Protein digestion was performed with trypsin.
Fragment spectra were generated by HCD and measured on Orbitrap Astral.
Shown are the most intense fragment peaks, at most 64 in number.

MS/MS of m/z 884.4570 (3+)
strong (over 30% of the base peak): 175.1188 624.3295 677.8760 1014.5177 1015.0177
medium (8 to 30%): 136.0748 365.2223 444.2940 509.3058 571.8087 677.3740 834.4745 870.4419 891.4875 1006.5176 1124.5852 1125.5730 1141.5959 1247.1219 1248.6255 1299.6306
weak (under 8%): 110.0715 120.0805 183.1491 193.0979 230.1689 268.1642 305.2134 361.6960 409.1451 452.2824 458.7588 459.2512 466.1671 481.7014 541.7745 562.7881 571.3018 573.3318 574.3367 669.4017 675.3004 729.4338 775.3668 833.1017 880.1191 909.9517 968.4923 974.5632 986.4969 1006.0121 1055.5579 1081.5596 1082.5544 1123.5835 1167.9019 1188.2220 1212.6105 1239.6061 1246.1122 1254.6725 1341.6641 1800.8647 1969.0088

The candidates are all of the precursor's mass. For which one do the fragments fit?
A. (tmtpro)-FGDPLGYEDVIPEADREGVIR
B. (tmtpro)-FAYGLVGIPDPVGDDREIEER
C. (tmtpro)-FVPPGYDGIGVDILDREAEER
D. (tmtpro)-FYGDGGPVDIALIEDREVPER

Result: A, (tmtpro)-FGDPLGYEDVIPEADREGVIR.

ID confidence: 99%
Ions assigned: 120.0805 [immonium F], 136.0748 [immonium Y], 175.1188 [y1], 268.1642 [int PLG], 305.2134 [tag ion], 365.2223 [y6++], 444.2940 [y4], 452.2824 [b1], 509.3058 [b2], 562.7881 [y10-NH3++], 571.3018 [y10++], 573.3318 [y5], 624.3295 [b3], 675.3004 [int PLGYED], 677.3740 [y12++], 729.4338 [y6], 834.4745 [b5], 891.4875 [b6], 1006.0121 [y18-NH3++], 1014.5177 [y18++], 1123.5835 [y10-H2O], 1124.5852 [y10-NH3], 1141.5959 [y10], 1254.6725 [y11], 1800.8647 [y16-NH3]